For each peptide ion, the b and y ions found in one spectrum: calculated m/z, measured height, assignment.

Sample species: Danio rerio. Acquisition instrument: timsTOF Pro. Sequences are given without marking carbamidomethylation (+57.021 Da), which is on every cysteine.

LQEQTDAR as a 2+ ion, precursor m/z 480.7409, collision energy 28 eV
	242.150 ... 6626 "b2"
	246.156 ... 7349 "y2"
	361.183 ... 4939 "y3"
	371.193 ... 1085 "b3"
	462.231 ... 6626 "y4"
	590.289 ... 8677 "y5"
	719.332 ... 10000 "y6"
	847.390 ... 7471 "y7"

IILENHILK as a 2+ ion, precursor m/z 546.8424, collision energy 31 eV
	227.175 ... 5107 "b2"
	260.197 ... 4043 "y2"
	340.259 ... 3298 "b3"
	373.281 ... 2874 "y3"
	469.302 ... 3511 "b4"
	510.340 ... 7979 "y4"
	583.345 ... 6489 "b5"
	624.383 ... 4148 "y5"
	720.404 ... 10000 "b6"
	753.425 ... 4255 "y6"
	833.488 ... 2340 "b7"
	866.509 ... 8511 "y7"
	979.594 ... 3936 "y8"

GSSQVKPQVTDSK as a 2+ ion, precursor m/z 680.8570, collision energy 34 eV
	232.093 ... 1004 "b3"
	234.145 ... 442 "y2"
	349.172 ... 1526 "y3"
	360.151 ... 3333 "b4"
	450.219 ... 2651 "y4"
	459.220 ... 3774 "b5"
	549.288 ... 1606 "y5"
	587.315 ... 1366 "b6"
	677.346 ... 844 "y6"
	684.367 ... 1807 "b7"
	774.399 ... 10000 "y7"
	812.426 ... 1004 "b8"
	902.494 ... 2208 "y8"
	911.495 ... 1366 "b9"
	1001.563 ... 803 "y9"
	1127.569 ... 1405 "b11"
	1214.601 ... 803 "b12"

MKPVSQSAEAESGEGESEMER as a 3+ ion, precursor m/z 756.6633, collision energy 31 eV
	260.143 ... 4443 "b2"
	304.162 ... 3889 "y2"
	415.215 ... 5000 "b8^2"
	419.174 ... 7085 "y7^2"
	435.202 ... 6943 "y3"
	456.264 ... 2778 "b4"
	479.737 ... 6387 "b9^2"
	483.695 ... 5415 "y8^2"
	512.206 ... 5972 "y9^2"
	515.255 ... 10000 "b10^2"
	543.296 ... 4167 "b5"
	555.722 ... 6807 "y10^2"
	564.245 ... 9307 "y4"
	579.777 ... 8887 "b11^2"
	623.293 ... 3472 "b12^2"
	651.277 ... 5415 "y5"
	651.803 ... 5693 "b13^2"
	671.354 ... 3472 "b6"
	716.325 ... 2500 "b14^2"
	758.387 ... 9165 "b7"
	780.319 ... 1528 "y6"
	799.318 ... 5835 "y15^2"
	837.341 ... 6528 "y7"
	917.394 ... 5415 "b18^2"
	966.383 ... 2778 "y8"
	1004.924 ... 3472 "y19^2"
	1023.405 ... 5137 "y9"
	1029.503 ... 4861 "b10"
	1110.437 ... 5415 "y10"
	1158.546 ... 2639 "b11"
	1245.578 ... 1389 "b12"

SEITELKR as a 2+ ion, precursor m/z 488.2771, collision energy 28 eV
	217.082 ... 3467 "b2"
	303.214 ... 2581 "y2"
	330.166 ... 2864 "b3"
	416.298 ... 7944 "y3"
	431.214 ... 1854 "b4"
	545.341 ... 10000 "y4"
	560.256 ... 1210 "b5"
	646.388 ... 4839 "y5"
	759.472 ... 7300 "y6"
	801.435 ... 1936 "b7"
	888.515 ... 1936 "y7"

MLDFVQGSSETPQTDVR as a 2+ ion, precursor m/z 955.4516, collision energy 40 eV
	245.132 ... 2903 "b2"
	274.187 ... 3010 "y2"
	360.159 ... 6021 "b3"
	389.214 ... 2258 "y3"
	490.262 ... 6772 "y4"
	507.227 ... 2258 "b4"
	606.296 ... 4946 "b5"
	618.321 ... 2688 "y5"
	715.373 ... 9141 "y6"
	734.354 ... 2151 "b6"
	791.376 ... 4087 "b7"
	816.421 ... 4946 "y7"
	878.408 ... 3872 "b8"
	945.464 ... 968 "y8"
	965.440 ... 968 "b9"
	1094.482 ... 1183 "b10"
	1119.528 ... 3979 "y10"
	1176.549 ... 8926 "y11"
	1195.530 ... 10000 "b11"
	1304.608 ... 3225 "y12"

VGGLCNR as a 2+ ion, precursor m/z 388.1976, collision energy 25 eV
	289.162 ... 1509 "y2"
	449.193 ... 2458 "y3"
	562.277 ... 2012 "y4"
	619.298 ... 2123 "y5"
	676.320 ... 10000 "y6"

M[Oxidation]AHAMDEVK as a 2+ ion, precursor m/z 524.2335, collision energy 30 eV
	219.080 ... 2534 "b2"
	246.181 ... 1267 "y2"
	356.139 ... 7744 "b3"
	375.224 ... 3943 "y3"
	427.176 ... 6899 "b4"
	490.251 ... 7466 "y4"
	558.216 ... 1409 "b5"
	621.291 ... 7466 "y5"
	673.243 ... 10000 "b6"
	692.328 ... 9717 "y6"
	802.286 ... 7466 "b7"
	829.387 ... 4365 "y7"
	900.424 ... 4365 "y8"
	901.354 ... 2534 "b8"